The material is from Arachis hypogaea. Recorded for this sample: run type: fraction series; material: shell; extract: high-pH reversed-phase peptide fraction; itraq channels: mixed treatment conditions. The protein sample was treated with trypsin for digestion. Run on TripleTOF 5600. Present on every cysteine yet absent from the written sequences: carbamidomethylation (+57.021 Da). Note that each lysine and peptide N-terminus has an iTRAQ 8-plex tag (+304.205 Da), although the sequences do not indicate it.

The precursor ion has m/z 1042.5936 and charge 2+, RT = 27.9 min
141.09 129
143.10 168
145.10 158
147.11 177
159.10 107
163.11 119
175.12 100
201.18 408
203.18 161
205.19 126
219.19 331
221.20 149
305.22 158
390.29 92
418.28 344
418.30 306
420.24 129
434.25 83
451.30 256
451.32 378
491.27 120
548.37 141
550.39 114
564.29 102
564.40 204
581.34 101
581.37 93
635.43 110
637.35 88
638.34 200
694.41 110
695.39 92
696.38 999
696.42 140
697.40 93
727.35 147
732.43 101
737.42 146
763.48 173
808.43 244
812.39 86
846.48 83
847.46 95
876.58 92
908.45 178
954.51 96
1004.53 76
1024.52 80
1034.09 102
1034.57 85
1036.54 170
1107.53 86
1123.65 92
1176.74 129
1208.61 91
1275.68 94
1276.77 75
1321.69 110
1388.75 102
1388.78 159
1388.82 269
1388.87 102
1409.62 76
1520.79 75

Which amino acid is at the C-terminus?
K (lysine).

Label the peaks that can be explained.
* 451.32 = y1 +K
* 564.40 = y2 +L
* 763.48 = y4 +QA
* 876.58 = y5 +L
* 1176.74 = y8 +QAT
* 1388.82 = y10 +PD
* 418.30 = b1 +I
* 581.37 = b2 +Y
* 696.38 = b3 +D
* 908.45 = b5 +PD
* 1036.54 = b6 +Q
* 1208.61 = b8 +AT
* 1321.69 = b9 +L
* 1520.79 = b11 +QA
* 1034.09 = prec-NH3^2+

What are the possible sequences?
IYDPDQATLQALK
Match probability: 99%